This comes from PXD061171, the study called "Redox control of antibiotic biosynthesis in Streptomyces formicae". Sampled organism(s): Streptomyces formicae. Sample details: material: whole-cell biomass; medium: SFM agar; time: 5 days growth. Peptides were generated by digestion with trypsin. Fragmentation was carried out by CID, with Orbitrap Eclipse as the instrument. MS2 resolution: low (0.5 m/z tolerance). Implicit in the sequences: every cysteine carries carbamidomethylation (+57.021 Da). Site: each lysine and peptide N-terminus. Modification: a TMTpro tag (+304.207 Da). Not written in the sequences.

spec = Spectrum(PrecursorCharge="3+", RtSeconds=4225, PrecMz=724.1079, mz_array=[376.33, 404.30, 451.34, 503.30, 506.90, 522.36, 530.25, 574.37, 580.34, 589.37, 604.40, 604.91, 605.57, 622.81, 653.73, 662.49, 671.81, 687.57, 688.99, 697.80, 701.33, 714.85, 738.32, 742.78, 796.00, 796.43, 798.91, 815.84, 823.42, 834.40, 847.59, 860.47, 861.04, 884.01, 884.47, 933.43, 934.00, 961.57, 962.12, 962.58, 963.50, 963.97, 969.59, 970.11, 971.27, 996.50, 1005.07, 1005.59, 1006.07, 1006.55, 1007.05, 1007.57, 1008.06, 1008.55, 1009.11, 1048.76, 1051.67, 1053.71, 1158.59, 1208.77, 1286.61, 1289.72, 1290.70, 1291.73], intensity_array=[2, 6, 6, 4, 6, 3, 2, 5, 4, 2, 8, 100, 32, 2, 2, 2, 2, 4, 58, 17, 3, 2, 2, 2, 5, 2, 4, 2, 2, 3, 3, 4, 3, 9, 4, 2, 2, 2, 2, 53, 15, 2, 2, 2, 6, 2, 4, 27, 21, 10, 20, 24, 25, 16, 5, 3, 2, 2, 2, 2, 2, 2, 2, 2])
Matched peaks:
y1 +K	451.34
y2 +E	580.34
y3^2+ +K	506.90
y5 +PV	1208.77
y5^2+	604.91
y6^2+ +D	662.49
y8^2+ +LC	798.91
y9^2+ +A	834.40
y10^2+ +V	884.01
b1 +V	404.30
b2 +V	503.30
b3 +A	574.37
b4 +L	687.57
b5 +C	847.59
b6 +D	962.58
b9^2+ +PVK	796.00
b10^2+ +E	860.47
a1	376.33
b6 isotope	963.50
Best match: VVALCDPVKEK
Conf.: 0.99
PTMs: only the fixed ones
Theoretical neutral mass: 2169.3013 Da
Matched intensity: 41%
Protein's organism: Streptomyces formicae
Residues the ladder does not order: P7-V8